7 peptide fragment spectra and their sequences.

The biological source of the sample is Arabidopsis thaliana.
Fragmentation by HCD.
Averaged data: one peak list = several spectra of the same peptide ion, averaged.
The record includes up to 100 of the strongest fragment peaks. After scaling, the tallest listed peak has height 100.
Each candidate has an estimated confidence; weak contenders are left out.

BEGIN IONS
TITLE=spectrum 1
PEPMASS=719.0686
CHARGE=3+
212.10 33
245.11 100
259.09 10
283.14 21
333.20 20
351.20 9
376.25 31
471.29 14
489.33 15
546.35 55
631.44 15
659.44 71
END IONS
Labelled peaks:
y2 +PE: 245.11
b1 +(+304.21)-A: 376.25
b2 +L: 489.33
b3 +G: 546.35
b4 +L: 659.44
a4: 631.44
internal PN: 212.10
internal PNA: 283.14
Best candidate: (+304.21)-ALGLPNAIDGTLVGNLSPE (highly likely, 90%)
Modified residues: an iTRAQ 8-plex tag on the N-terminus
Chemical formula: C88[13C]7H159N24[15N]O31

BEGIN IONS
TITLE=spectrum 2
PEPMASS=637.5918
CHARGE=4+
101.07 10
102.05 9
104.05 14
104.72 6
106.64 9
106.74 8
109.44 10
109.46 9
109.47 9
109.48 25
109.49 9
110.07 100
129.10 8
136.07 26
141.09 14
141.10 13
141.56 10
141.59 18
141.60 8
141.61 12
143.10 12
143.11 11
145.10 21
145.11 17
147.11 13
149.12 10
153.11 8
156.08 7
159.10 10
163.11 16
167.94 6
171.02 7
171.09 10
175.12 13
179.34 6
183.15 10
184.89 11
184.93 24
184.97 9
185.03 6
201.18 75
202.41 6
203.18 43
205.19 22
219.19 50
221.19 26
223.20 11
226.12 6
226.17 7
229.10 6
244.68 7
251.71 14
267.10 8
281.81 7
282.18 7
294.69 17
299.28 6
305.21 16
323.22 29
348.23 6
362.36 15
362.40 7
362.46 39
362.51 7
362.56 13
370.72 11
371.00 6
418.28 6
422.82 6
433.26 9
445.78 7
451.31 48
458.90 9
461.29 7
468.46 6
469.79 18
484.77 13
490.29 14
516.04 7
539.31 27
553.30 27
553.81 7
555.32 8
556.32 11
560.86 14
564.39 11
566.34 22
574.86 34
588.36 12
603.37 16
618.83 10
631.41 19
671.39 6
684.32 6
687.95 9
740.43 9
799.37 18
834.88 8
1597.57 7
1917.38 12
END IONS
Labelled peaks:
y1 +K(+304.21): 451.31
y1 2+: 226.17
y2 +I: 564.39
y3 2+ +M: 348.23
b2 +(+304.21)-GQ: 490.29
b3 +I: 603.37
b4 +H: 740.43
b4 2+: 370.72
b6 2+ +VE: 484.77
b7 2+ +H: 553.30
b8 2+ +M: 618.83
b11 2+ +C(+57.02)SN: 799.37
b12 2+ +A: 834.88
imm Q: 101.07
imm E: 102.05
imm M: 104.05
imm H: 110.07
intact tag: 305.21
b7 2+ M+1: 553.81
Best candidate: (+304.21)-GQIHVEHMC(+57.02)SNALAMIK(+304.21) (almost certain, 99%)
Modified residues: an iTRAQ 8-plex tag on the N-terminus, carbamidomethylation on C9 and an iTRAQ 8-plex tag on K17
Chemical formula: C95[13C]14H183N31[15N]2O30S3

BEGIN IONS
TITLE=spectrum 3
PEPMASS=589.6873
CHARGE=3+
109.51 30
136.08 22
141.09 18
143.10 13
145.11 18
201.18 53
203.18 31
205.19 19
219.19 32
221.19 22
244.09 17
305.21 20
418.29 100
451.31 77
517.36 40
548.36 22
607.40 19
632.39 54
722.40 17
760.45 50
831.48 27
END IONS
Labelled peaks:
y1 +K(+304.21): 451.31
y3 +GV: 607.40
b1 +(+304.21)-L: 418.29
b2 +V: 517.36
b3 +D: 632.39
b4 +Q: 760.45
b5 +A: 831.48
internal DQ: 244.09
intact tag: 305.21
Best candidate: (+304.21)-LVDQALTN(+0.98)GVK(+304.21) (almost certain, 99%)
Modified residues: an iTRAQ 8-plex tag on the N-terminus, deamidation on N8 and an iTRAQ 8-plex tag on K11
Chemical formula: C64[13C]14H135N19[15N]2O24

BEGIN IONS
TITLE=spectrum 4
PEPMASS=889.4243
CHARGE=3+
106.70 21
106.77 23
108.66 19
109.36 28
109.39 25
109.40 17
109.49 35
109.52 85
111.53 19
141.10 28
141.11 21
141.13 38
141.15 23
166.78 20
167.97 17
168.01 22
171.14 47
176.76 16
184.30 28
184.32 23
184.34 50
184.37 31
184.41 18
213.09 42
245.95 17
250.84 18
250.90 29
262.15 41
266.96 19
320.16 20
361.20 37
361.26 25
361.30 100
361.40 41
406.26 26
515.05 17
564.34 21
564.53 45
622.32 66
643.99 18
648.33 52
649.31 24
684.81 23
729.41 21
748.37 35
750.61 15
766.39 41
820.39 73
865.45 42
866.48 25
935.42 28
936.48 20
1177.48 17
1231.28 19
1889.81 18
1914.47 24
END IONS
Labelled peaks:
y2 +SR: 262.15
y6: 648.33
y8 +GD: 820.39
y9 +N(+0.98): 935.42
b1 +(+304.21)-T: 406.26
b3 +TN(+0.98): 622.32
b5 +GS: 766.39
b6 +V: 865.45
b5-H2O: 748.37
Best candidate: (+304.21)-TTN(+0.98)GSVVETVPDEPN(+0.98)GDVSAESR (highly likely, 90%)
Modified residues: an iTRAQ 8-plex tag on the N-terminus, deamidation on N3 and deamidation on N15
Chemical formula: C102[13C]7H176N29[15N]O47

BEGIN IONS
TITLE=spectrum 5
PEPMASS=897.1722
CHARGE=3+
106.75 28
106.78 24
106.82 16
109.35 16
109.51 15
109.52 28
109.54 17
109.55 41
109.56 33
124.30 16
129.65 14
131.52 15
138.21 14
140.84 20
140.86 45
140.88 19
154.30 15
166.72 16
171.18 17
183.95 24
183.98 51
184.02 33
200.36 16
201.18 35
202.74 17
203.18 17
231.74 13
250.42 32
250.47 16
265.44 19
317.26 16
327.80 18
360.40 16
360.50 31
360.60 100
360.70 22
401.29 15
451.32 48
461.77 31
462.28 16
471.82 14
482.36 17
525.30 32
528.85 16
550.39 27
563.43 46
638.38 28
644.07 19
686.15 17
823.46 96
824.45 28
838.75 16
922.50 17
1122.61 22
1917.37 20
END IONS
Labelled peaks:
y1 +K(+304.21): 451.32
y2 +V: 550.39
b2 +(+304.21)-GY: 525.30
b3 +L: 638.38
b5 +GQ: 823.46
b6 +V: 922.50
b8 +AE: 1122.61
b5 M+1: 824.45
Best candidate: (+304.21)-GYLGQVAELQSTLEAFQVK(+304.21) (highly likely, 90%)
Modified residues: an iTRAQ 8-plex tag on the N-terminus and an iTRAQ 8-plex tag on K19
Chemical formula: C108[13C]14H197N29[15N]2O36

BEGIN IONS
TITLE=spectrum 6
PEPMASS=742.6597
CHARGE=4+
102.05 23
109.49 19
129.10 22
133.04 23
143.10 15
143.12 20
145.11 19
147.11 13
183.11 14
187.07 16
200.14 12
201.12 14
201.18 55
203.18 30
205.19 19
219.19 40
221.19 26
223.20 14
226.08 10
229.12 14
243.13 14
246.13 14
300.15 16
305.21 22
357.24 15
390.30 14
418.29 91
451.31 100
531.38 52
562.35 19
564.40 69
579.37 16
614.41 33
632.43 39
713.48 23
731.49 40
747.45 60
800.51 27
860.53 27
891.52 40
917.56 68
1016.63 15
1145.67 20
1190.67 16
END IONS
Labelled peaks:
y1 +K(+304.21): 451.31
y2 +Q: 579.37
b1 +(+304.21)-L: 418.29
b4 +SEL: 747.45
b5 +L: 860.53
b6 +G: 917.56
b8 +VE: 1145.67
y2-NH3: 562.35
a1: 390.30
internal IGE: 300.15
imm E: 102.05
intact tag: 305.21
Best candidate: (+304.21)-LSELLGVEVVMANDSIGEEVQK(+304.21) (highly likely, 90%)
Modified residues: an iTRAQ 8-plex tag on the N-terminus and an iTRAQ 8-plex tag on K22
Chemical formula: C115[13C]14H219N31[15N]2O43S

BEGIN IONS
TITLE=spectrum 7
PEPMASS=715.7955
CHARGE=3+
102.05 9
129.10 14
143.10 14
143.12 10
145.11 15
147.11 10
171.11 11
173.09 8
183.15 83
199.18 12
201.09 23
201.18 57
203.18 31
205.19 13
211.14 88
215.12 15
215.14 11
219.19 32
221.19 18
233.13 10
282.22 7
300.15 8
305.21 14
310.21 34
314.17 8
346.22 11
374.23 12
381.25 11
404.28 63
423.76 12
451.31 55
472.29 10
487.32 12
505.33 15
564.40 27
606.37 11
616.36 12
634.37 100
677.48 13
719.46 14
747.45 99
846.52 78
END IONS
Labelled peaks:
y1 +K(+304.21): 451.31
y2 +I: 564.40
y3 +L: 677.48
b1 +(+304.21)-V: 404.28
b2 +T: 505.33
b3 +E: 634.37
b4 +L: 747.45
b5 +V: 846.52
b2-H2O: 487.32
b3-H2O: 616.36
a3: 606.37
a4: 719.46
internal VA-CO: 143.12
internal VA: 171.11
internal AE-CO: 173.09
internal PL-CO: 183.15
internal AE: 201.09
internal PL: 211.14
internal VAE: 300.15
internal LVP: 310.21
internal AEI: 314.17
internal PLVA: 381.25
imm E: 102.05
intact tag: 305.21
Best candidate: (+304.21)-VTELVPLVAEILIK(+304.21) (almost certain, 99%)
Modified residues: an iTRAQ 8-plex tag on the N-terminus and an iTRAQ 8-plex tag on K14
Chemical formula: C87[13C]14H177N21[15N]2O26